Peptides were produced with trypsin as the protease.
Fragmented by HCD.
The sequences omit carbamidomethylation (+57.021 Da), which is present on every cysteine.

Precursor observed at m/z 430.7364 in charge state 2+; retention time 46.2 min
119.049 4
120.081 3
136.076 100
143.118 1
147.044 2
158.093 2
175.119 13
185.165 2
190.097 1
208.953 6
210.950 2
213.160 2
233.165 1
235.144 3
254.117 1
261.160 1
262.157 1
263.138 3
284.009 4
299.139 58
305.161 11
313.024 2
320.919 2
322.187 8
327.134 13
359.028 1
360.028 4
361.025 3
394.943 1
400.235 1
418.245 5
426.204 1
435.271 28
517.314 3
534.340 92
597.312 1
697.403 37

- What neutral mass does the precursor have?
  By the relation M = (m/z − 1.00728) × 2, M is 859.458 Da.

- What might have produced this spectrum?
  YYVLFR
Confidence in the match: secure

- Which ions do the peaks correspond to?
  immonium F (120.081); immonium Y (136.076); y1-NH3 (158.093); y1 (175.119); int. VL-CO (185.165); int. VL (213.160); int. LF-CO (233.165); int. YV-CO (235.144); int. LF (261.160); int. YV (263.138); a2 (299.139); y2-NH3 (305.161); y2 (322.187); b2 (327.134); y3-NH3 (418.245); b3 (426.204); y3 (435.271); y4-NH3 (517.314); y4 (534.340); y5 (697.403)

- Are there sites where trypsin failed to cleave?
  Count: 0.

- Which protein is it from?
  Leucine-rich repeat-containing protein 49 (LRRC49, Q8IUZ0), residues 513 to 518.

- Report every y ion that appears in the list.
  y1, y2, y3, y4 and y5.

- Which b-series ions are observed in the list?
  b2 and b3.